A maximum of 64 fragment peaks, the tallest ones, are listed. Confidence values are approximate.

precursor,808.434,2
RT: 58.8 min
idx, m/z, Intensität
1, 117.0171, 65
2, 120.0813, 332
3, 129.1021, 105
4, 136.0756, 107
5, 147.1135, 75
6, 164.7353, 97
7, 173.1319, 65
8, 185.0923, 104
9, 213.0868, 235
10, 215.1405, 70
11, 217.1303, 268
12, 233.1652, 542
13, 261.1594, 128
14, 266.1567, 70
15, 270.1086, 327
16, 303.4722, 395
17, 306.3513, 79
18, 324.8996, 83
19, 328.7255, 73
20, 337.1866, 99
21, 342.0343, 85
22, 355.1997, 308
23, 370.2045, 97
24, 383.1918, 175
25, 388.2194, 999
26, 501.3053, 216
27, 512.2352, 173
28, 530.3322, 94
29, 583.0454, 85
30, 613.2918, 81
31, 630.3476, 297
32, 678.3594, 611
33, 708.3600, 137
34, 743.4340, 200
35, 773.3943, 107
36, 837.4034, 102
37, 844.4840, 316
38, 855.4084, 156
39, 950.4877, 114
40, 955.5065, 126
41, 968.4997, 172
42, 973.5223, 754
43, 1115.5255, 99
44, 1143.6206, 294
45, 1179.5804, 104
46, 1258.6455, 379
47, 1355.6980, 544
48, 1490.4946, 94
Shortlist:
* LFPDGIETIELPSGK (very strong, 99%)
Calculated monoisotopic mass: 1614.8505 Da
Matched intensity: 74%
Cleavages seen: 10 of 14
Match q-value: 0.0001
Observed mass: 1614.853 Da
Residues the ladder does not order: L1-F2, G5-I6, P12-G14
Fragment assignments:
* 120.0813 = immonium F
* 129.1021 = y1-H2O
* 147.1135 = y1
* 185.0923 = PS internal
* 213.0868 = PD internal
* 215.1405 = TI internal
* 233.1652 = a2
* 261.1594 = b2
* 270.1086 = PDG internal
* 355.1997 = LPSG internal
* 370.2045 = y4-H2O
* 383.1918 = PDGI internal
* 388.2194 = y4
* 501.3053 = y5
* 512.2352 = PDGIE internal
* 630.3476 = y6
* 678.3594 = y13++
* 743.4340 = y7
* 844.4840 = y8
* 955.5065 = y9-H2O
* 968.4997 = b9-H2O
* 973.5223 = y9
* 1143.6206 = y11
* 1258.6455 = y12
* 1355.6980 = y13

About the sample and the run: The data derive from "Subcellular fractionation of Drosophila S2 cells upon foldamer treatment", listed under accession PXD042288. Material from Drosophila melanogaster was analysed. Sample details: material: cultured cells; medium: Schneider's Drosophila medium; time: 48 h. The protease used was trypsin. The peptide ions were fragmented by HCD; the mass spectrometer was Q Exactive HF.